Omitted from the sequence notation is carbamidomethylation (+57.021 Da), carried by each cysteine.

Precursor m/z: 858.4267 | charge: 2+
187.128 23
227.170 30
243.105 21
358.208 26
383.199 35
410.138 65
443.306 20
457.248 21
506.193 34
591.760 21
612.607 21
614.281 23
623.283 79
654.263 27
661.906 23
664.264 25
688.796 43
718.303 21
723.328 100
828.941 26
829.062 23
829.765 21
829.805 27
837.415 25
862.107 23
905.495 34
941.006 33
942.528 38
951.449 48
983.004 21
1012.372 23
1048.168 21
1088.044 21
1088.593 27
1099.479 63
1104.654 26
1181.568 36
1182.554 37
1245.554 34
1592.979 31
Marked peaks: int. FM[Oxidation]D = 410.138; y10-H2O^2 = 614.281; y10^2 = 623.283; y11^2 = 688.796; y6 = 723.328; y8 = 951.449; y10 = 1245.554
Best hit: ILIMFM[Oxidation]DICSELSK - good, 85%
Chemical formula: C75H126N16O23S3
Explained intensity: 30%
Bonds covered: 4 of 13
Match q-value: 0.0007
Protein: Sperm acrosome-associated protein 9 (Spaca9, Q7TPM5)
Position in protein: 65-78
Observed mass: 1714.839 Da
Order taken from the database: F5-M6, D7-I8, C9-K14

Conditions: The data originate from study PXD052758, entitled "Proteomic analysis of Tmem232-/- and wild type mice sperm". Species: Mus musculus. The sample: material: sperm from caudal epididymis; time: 8 weeks old; multiplexed genotypes: Tmem232 knockout and wild type. For digestion, trypsin was used. For these measurements the instrument was timsTOF Pro. Note that fragments of known charge are reported as if singly charged.